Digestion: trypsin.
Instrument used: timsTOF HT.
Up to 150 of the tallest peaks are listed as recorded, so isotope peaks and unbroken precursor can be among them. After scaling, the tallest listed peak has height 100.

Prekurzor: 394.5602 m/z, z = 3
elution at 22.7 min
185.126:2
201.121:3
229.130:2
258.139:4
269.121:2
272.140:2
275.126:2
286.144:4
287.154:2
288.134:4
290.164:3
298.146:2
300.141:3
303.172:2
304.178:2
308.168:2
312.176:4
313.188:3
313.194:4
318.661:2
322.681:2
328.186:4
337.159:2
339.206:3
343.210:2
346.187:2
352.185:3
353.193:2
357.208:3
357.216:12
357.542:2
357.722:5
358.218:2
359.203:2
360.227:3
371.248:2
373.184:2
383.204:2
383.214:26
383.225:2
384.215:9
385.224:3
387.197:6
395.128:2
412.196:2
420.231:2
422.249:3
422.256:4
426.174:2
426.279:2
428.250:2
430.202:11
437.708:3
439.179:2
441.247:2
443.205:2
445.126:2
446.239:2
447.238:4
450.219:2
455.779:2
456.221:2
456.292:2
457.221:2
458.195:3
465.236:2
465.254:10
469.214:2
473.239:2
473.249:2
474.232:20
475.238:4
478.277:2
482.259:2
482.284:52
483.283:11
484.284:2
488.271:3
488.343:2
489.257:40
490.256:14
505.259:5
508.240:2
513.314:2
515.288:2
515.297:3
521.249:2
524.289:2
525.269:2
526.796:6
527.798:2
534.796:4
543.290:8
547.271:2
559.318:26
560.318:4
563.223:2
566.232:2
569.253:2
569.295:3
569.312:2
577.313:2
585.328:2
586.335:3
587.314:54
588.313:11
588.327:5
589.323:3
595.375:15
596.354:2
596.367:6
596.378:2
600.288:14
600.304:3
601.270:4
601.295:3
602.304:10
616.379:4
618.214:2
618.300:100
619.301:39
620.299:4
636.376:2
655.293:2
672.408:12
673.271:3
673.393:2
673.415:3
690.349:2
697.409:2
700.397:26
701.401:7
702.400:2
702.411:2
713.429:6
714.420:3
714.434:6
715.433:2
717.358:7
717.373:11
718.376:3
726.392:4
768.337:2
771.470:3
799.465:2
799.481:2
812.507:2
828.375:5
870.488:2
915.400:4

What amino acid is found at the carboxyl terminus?
Arginine, written R.

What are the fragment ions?
312.176 [y2 +HR] | 383.214 [y3 +A] | 482.284 [y4 +V] | 595.375 [y5 +I] | 455.779 [y8 2+ +TTL] | 272.140 [b2 +DR] | 373.184 [b3 +T] | 474.232 [b4 +T] | 587.314 [b5 +L] | 700.397 [b6 +I] | 799.465 [b7 +V] | 870.488 [b8 +A] | 465.254 [y4-NH3] | 456.221 [b4-H2O] | 569.312 [b5-H2O] | 559.318 [a5] | 771.470 [a7] | 359.203 [RTT internal] | 384.215 [y3 M+1] | 475.238 [b4 M+1] | 483.283 [y4 M+1] | 484.284 [y4 M+2] | 560.318 [a5 M+1] | 588.313 [b5 M+1] | 596.378 [y5 M+1] | 701.401 [b6 M+1] | 702.400 [b6 M+2] | 702.411 [b6 M+2]

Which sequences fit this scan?
DRTTLIVAHR
Reliability: secure
Other candidates: n/a